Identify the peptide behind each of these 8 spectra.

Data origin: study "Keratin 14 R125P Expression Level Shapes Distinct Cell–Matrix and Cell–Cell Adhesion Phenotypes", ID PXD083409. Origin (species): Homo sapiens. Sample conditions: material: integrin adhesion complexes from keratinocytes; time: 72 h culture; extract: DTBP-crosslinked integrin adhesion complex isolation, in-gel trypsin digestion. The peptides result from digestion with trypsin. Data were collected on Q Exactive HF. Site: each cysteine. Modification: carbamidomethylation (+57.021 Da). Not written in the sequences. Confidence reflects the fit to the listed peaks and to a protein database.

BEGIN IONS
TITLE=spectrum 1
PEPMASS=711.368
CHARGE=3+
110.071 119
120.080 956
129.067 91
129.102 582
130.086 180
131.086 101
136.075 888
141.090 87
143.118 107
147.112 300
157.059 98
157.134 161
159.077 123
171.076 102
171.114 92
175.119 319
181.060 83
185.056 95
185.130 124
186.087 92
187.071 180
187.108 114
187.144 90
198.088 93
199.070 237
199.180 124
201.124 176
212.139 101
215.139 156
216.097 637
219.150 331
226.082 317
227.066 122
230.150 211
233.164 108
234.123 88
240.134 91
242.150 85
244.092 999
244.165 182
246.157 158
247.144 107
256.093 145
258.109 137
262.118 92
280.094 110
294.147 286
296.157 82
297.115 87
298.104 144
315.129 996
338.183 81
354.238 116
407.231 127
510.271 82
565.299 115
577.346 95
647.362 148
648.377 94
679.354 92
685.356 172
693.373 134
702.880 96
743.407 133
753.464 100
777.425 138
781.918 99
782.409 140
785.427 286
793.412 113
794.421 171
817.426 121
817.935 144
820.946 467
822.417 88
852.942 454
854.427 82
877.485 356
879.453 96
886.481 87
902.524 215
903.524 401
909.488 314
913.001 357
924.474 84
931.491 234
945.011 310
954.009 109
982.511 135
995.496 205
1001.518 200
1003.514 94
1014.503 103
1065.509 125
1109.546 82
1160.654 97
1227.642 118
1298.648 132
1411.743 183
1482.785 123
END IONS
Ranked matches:
- NEALAALLRDGETLEELM[+15.9949]K, 99%
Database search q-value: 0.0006
Precursor neutral mass: 2131.082 Da
Fragment ions:
y(1)-H2O+: 129.102
y(1)-NH3+: 130.086
y(1)+: 147.112
a(2)+: 216.097
b(2)-H2O+: 226.082
b(2)-NH3+: 227.066
y(2)-CH4SO+: 230.150
b(2)+: 244.092
y(2)+: 294.147
b(3)-H2O+: 297.115
b(3)-NH3+: 298.104
b(3)+: 315.129
y(3)+: 407.231
y(14)-CH4SO++: 785.427
y(14)++: 817.426
y(14)++ iso1: 817.935
y(15)-CH4SO++: 820.946
y(15)++: 852.942
b(16)-H2O++: 854.427
y(16)-CH4SO++: 877.485
y(7)+: 879.453
y(16)++: 909.488
y(17)-CH4SO++: 913.001
y(17)++: 945.011
y(9)-CH4SO+: 1001.518
y(9)+: 1065.509

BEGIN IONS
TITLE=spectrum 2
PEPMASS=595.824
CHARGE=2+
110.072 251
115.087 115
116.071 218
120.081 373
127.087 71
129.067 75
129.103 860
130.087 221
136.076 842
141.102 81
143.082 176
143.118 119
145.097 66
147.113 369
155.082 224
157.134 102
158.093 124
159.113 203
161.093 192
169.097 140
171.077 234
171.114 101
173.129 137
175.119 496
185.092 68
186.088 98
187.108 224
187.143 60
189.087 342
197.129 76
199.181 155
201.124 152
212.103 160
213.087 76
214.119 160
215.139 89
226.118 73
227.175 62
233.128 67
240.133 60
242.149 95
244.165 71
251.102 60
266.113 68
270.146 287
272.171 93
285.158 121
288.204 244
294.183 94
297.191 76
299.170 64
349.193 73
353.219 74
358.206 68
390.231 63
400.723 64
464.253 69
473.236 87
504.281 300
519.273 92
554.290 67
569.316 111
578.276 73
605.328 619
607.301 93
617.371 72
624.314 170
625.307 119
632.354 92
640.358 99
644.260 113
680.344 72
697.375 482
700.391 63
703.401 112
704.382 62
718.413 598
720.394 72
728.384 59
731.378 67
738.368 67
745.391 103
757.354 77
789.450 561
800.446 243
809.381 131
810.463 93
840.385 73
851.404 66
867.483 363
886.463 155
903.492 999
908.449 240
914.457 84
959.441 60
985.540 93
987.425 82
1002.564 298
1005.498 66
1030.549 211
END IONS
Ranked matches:
- STVNALTSELR, 99%
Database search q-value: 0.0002
Precursor neutral mass: 1189.633 Da
Fragment ions:
y(1)-NH3+: 158.093
a(2)+: 161.093
b(2)-H2O+: 171.077
y(1)+: 175.119
b(2)+: 189.087
b(3)-H2O+: 270.146
internal VNA: 285.158
y(2)+: 288.204
b(5)+: 473.236
y(4)+: 504.281
y(5)+: 605.328
y(6)+: 718.413
y(7)+: 789.450
y(8)-NH3+: 886.463
y(8)+: 903.492
y(9)-NH3+: 985.540
y(9)+: 1002.564

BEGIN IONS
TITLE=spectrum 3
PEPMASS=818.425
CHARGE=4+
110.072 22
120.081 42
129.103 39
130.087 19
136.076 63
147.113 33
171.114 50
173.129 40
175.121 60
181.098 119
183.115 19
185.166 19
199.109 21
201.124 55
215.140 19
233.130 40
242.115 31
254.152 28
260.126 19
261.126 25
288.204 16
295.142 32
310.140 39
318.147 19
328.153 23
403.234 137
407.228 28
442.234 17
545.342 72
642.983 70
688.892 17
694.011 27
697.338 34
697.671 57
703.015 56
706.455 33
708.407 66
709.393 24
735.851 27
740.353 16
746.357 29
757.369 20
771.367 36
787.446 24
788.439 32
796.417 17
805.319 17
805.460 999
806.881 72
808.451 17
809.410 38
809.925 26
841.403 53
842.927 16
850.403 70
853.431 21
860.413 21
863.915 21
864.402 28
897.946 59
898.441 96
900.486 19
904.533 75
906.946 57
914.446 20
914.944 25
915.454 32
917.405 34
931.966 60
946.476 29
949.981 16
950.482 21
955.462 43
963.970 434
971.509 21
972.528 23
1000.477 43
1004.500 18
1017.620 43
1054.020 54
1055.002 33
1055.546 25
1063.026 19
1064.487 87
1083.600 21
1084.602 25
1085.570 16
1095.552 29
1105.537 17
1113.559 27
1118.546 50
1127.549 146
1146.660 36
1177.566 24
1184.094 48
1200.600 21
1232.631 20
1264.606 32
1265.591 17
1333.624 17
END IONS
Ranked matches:
- VTNNM[+15.9949]QRPGFATHAASINPTELVPYGLSLR, 99%
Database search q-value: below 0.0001
Precursor neutral mass: 3269.671 Da
Fragment ions:
immonium H: 110.072
immonium F: 120.081
immonium Y: 136.076
internal GL: 171.114
a(2)+: 173.129
y(1)+: 175.121
internal PT-H2O: 181.098
b(2)-H2O+: 183.115
internal PT: 199.109
b(2)+: 201.124
internal PY-CO: 233.130
internal PY: 261.126
y(2)+: 288.204
internal PTE-H2O: 310.140
internal PYG: 318.147
internal PTE: 328.153
y(7)++: 403.234
y(5)+: 545.342
b(18)+++: 642.983
y(6)+: 708.407
b(13)++: 735.851
b(14)++: 771.367
y(7)-H2O+: 787.446
y(7)-NH3+: 788.439
y(7)+: 805.460
b(15)++: 806.881
b(16)-H2O++: 841.403
b(16)++: 850.403
b(7)+: 860.413
b(17)-H2O++: 897.946
b(17)-NH3++: 898.441
y(8)+: 904.533
b(17)++: 906.946
b(9)-CH4SO+: 950.482
b(18)-NH3++: 955.462
b(18)++: 963.970
y(9)+: 1017.620
b(20)-H2O++: 1054.020
b(20)++: 1063.026
b(21)-H2O++: 1118.546
b(21)++: 1127.549
y(10)+: 1146.660
b(22)++: 1184.094
b(12)+: 1333.624

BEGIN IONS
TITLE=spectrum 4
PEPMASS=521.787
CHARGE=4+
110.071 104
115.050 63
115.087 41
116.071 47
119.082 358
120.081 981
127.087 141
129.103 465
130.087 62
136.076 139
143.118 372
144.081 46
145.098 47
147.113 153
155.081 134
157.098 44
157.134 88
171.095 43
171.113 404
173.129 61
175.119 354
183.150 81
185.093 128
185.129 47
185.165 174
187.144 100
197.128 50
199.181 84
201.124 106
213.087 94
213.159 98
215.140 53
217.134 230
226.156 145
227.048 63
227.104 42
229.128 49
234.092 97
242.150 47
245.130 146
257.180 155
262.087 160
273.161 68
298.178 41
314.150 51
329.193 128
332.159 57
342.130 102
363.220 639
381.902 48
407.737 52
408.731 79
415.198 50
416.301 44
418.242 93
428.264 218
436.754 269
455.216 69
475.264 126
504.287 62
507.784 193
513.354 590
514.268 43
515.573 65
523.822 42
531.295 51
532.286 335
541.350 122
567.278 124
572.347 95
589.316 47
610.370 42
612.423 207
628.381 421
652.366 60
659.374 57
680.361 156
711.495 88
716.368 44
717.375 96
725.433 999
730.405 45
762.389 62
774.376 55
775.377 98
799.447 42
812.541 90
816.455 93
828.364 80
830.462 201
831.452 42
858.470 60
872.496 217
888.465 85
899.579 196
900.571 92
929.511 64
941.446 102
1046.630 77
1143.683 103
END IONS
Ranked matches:
- VTGVTNYVM[+15.9949]QYVTVPLRK, 90%
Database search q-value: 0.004
Precursor neutral mass: 2083.119 Da
Fragment ions:
y(1)-H2O+: 129.103
y(1)-NH3+: 130.087
immonium Y: 136.076
y(1)+: 147.113
a(2)+: 173.129
b(2)+: 201.124
y(4)++: 257.180
y(3)+: 416.301
y(4)+: 513.354
y(5)+: 612.423
y(7)+: 812.541

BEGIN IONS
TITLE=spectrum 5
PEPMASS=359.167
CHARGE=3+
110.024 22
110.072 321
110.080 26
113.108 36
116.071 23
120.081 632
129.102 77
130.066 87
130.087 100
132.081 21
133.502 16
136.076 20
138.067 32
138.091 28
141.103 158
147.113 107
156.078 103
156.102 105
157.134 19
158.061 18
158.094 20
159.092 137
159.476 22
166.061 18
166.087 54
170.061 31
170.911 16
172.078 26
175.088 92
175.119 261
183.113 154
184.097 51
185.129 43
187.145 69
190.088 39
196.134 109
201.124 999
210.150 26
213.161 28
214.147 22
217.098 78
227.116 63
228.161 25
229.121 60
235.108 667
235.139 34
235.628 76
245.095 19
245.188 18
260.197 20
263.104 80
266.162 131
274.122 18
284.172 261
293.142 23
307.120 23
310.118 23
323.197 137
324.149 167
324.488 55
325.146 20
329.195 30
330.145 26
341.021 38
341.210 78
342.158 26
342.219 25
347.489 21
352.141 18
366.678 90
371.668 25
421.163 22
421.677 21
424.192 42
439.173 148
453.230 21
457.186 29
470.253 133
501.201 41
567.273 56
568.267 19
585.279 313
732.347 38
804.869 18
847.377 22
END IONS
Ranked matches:
- DLDFDWHK, 99%
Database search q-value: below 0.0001
Precursor neutral mass: 1074.479 Da
Fragment ions:
immonium H: 110.072
immonium F: 120.081
y(1)-H2O+: 129.102
y(1)-NH3+: 130.087
y(1)+: 147.113
immonium W: 159.092
a(2)+: 201.124
y(3)-NH3++: 227.116
b(2)+: 229.121
internal DF-CO: 235.108
y(3)++: 235.628
internal DF: 263.104
y(2)-H2O+: 266.162
y(2)+: 284.172
y(4)++: 293.142
internal WH: 324.149
y(5)++: 366.678
y(6)++: 424.192
internal DWH: 439.173
y(3)-NH3+: 453.230
y(3)+: 470.253
y(4)-H2O+: 567.273
y(4)+: 585.279
y(5)+: 732.347
y(6)+: 847.377

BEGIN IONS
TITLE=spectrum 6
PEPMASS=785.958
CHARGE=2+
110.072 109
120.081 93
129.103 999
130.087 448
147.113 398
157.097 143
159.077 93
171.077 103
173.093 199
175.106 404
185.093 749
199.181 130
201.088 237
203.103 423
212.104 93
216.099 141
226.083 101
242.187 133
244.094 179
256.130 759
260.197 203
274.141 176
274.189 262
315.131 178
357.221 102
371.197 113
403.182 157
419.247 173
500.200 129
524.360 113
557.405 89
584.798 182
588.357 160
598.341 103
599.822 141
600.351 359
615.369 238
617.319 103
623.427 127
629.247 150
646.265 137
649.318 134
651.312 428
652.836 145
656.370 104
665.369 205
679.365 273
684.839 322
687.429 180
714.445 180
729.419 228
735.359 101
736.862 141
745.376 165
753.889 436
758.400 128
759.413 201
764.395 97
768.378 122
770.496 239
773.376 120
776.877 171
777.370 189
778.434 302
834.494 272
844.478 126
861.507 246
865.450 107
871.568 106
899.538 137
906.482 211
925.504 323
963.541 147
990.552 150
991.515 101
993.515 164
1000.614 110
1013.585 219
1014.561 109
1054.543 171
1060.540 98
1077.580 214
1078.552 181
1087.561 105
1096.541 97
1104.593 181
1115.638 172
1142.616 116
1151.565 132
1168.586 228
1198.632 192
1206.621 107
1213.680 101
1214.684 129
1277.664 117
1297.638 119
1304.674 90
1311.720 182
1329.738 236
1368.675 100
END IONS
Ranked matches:
- IKDVDEKADIALIK, 99%
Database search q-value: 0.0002
Precursor neutral mass: 1569.901 Da
Fragment ions:
y(1)-H2O+: 129.103
y(1)-NH3+: 130.087
y(1)+: 147.113
b(2)+: 242.187
y(2)+: 260.197
y(5)+: 557.405
b(11)++: 599.822
b(12)++: 656.370
y(12)++: 665.369
y(13)++: 729.419
y(8)+: 871.568
y(9)+: 1000.614
y(10)+: 1115.638
b(11)+: 1198.632
b(12)+: 1311.720
y(12)+: 1329.738

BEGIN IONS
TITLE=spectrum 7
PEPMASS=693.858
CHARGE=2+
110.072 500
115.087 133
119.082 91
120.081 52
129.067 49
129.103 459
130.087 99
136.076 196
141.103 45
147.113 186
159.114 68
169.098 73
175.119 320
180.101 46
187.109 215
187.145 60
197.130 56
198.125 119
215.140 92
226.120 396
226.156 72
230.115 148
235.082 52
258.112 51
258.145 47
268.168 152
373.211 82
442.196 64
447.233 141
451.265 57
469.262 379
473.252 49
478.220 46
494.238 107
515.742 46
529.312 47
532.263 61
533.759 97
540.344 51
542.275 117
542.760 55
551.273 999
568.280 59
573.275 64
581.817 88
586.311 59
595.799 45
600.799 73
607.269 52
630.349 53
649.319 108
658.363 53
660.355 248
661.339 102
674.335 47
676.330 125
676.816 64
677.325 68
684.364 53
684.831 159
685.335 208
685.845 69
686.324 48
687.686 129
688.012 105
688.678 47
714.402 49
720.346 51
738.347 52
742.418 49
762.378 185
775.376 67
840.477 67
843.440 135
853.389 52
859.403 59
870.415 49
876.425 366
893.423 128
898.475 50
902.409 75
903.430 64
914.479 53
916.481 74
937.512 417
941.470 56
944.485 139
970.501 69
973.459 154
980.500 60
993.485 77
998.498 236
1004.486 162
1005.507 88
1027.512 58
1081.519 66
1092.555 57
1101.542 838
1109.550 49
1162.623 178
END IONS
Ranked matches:
- VSVPQTDMRPEK, 99%
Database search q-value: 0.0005
Precursor neutral mass: 1385.701 Da
Fragment ions:
y(1)-H2O+: 129.103
y(1)-NH3+: 130.087
y(1)+: 147.113
a(2)+: 159.114
b(2)-H2O+: 169.098
b(2)+: 187.109
y(2)-H2O+: 258.145
b(3)-H2O+: 268.168
y(3)+: 373.211
internal PQTD: 442.196
y(8)-NH3++: 494.238
y(4)+: 529.312
y(9)-H2O++: 542.275
y(9)-NH3++: 542.760
y(9)++: 551.273
y(10)++: 600.799
y(5)+: 660.355
precursor-NH3++: 685.335
y(6)+: 775.376
y(7)-NH3+: 859.403
y(7)+: 876.425
y(8)+: 1004.486
y(9)+: 1101.542

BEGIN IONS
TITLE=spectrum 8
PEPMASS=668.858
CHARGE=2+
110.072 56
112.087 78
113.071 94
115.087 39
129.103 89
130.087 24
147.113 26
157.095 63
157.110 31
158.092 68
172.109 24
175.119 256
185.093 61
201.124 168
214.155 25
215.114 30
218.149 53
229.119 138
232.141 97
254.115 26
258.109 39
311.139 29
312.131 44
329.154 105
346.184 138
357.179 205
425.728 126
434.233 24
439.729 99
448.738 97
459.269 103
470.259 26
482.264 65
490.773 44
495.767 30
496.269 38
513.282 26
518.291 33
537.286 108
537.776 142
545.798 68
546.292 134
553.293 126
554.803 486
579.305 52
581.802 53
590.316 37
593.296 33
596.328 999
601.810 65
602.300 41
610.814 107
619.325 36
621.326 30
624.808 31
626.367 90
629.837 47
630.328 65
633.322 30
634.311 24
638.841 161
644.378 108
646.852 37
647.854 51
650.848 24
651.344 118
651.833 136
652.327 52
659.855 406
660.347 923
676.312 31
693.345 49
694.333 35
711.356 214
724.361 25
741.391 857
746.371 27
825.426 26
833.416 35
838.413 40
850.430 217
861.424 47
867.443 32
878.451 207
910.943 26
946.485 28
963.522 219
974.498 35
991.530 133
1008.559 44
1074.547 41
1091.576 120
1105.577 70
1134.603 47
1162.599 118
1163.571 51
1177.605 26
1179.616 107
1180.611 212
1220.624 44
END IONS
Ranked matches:
- VEQIRDHINGR, 99%
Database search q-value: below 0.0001
Precursor neutral mass: 1335.701 Da
Fragment ions:
immonium H: 110.072
immonium R-NH3: 112.087
y(1)-H2O+: 157.110
y(1)-NH3+: 158.092
y(1)+: 175.119
a(2)+: 201.124
y(2)-NH3+: 215.114
b(2)+: 229.119
y(2)+: 232.141
internal EQ: 258.109
y(3)-NH3+: 329.154
y(3)+: 346.184
b(3)+: 357.179
y(7)++: 434.233
b(7)++: 439.729
y(4)+: 459.269
b(4)+: 470.259
y(8)-NH3++: 482.264
y(8)++: 490.773
b(8)++: 496.269
internal QIRD: 513.282
y(9)-H2O++: 545.798
y(9)-NH3++: 546.292
b(9)++: 553.293
y(9)++: 554.803
y(5)-NH3+: 579.305
b(10)++: 581.802
y(5)+: 596.328
y(10)-NH3++: 610.814
y(10)++: 619.325
b(5)+: 626.367
precursor-H2O++: 659.855
precursor-NH3++: 660.347
y(6)-H2O+: 693.345
y(6)-NH3+: 694.333
y(6)+: 711.356
b(6)-NH3+: 724.361
b(6)+: 741.391
y(7)-NH3+: 850.430
b(7)-NH3+: 861.424
b(7)+: 878.451
y(8)-NH3+: 963.522
b(8)+: 991.530
y(9)-NH3+: 1091.576
b(9)+: 1105.577
a(10)+: 1134.603
b(10)+: 1162.599
y(10)-NH3+: 1220.624